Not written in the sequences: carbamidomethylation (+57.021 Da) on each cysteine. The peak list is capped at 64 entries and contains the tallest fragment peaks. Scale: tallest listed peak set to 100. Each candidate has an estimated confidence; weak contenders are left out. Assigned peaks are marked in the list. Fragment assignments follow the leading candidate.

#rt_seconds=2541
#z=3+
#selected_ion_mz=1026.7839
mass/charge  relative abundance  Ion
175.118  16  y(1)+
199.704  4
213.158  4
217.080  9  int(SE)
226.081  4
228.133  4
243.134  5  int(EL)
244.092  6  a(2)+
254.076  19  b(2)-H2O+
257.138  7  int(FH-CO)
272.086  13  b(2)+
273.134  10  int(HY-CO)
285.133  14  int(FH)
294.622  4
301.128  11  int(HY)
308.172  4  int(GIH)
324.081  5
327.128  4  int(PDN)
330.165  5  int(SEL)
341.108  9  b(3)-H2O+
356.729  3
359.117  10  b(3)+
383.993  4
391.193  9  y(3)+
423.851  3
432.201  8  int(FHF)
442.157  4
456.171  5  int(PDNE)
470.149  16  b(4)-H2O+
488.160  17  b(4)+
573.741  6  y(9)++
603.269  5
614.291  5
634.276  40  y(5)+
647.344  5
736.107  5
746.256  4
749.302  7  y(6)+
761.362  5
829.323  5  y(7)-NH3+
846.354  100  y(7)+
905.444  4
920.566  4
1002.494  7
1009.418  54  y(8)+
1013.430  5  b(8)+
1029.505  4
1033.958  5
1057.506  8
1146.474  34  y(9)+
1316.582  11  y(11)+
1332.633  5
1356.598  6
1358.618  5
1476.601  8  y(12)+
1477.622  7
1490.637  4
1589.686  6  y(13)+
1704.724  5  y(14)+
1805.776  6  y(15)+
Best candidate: (+42.01)-NDSELQFHFLTDLCGIHYPDNESER 0.90
Precursor error: -5.3 ppm; Backbone bonds with an ion: 16 of 24; Protein: NADH-quinone oxidoreductase subunit C (nuoC, A5FKI8); Protein positions: 48-72; Observed mass: 3077.330 Da; Residues the ladder does not order: N1-D2, L5-H8, F9-L10, G15-I16, N21-E22, S23-E24

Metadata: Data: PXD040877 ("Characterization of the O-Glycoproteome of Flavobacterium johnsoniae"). The sample comes from Flavobacterium johnsoniae UW101. The sample: strain: UW101; material: soluble fraction; extract: SDS-PAGE gel bands, trypsin digest. Enzyme: trypsin. The instrument was Orbitrap Fusion Lumos.